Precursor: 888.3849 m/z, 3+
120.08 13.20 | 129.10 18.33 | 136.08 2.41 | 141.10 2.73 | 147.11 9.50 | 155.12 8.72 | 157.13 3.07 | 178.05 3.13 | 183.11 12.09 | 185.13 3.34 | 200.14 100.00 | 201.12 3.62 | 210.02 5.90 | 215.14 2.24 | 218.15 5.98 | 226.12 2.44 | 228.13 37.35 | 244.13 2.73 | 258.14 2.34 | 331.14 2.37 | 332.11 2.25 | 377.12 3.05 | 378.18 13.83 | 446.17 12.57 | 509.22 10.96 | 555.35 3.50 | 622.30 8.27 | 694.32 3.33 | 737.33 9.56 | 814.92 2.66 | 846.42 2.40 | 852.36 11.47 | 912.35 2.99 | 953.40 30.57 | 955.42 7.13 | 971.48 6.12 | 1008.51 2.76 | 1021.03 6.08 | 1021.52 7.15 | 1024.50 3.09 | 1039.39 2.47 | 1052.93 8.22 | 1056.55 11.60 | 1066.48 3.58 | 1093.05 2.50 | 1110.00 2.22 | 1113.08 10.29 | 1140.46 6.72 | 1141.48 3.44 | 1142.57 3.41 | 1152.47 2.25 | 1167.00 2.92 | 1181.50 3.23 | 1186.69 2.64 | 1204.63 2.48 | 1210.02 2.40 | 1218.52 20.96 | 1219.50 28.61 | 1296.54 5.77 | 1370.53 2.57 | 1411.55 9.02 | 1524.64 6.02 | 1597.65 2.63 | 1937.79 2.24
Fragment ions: 200.14 -> y2-18, 953.40 -> y8, 129.10 -> y1-18, 378.18 -> y3, 120.08 -> immonium F, 852.36 -> y7, 509.22 -> y4, 737.33 -> y6, 147.11 -> y1, 622.30 -> y5, 1524.64 -> y13, 218.15 -> y2, 1296.54 -> y11, 201.12 -> y2-17, 1066.48 -> y9, 1597.65 -> b13, 332.11 -> int. TDD
Interpretation: IC[Carbamidomethyl]DISC[Carbamidomethyl]DKFLDDDITDDIMC[Carbamidomethyl]AK (firm, 99%)
PTMs: carbamidomethylation on C2, carbamidomethylation on C6 and carbamidomethylation on C20
Monoisotopic mass: 2662.1271 Da
Matched intensity: 47%
Protein: Alpha-lactalbumin (LALBA, P00709)
Position in protein: 91-112
Precursor neutral mass: 2662.133 Da
Order not fixed by the main ion series: I1-F9, L10-D11

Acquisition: Sample: Homo sapiens. A method paper presenting a Bayesian model for differential expression in labelling-based quantitative proteomics, which analyses peptide-level ratios. These runs belong to a benchmark in which the UPS1 standard protein mixture was spiked in at different amounts, so the differential expression states are known. Conditions of this sample: material: UPS1 protein standard spike-in; dose: 600 fmol UPS1; method: Q Exactive shotgun LC-MS/MS. Peptides were fragmented with HCD.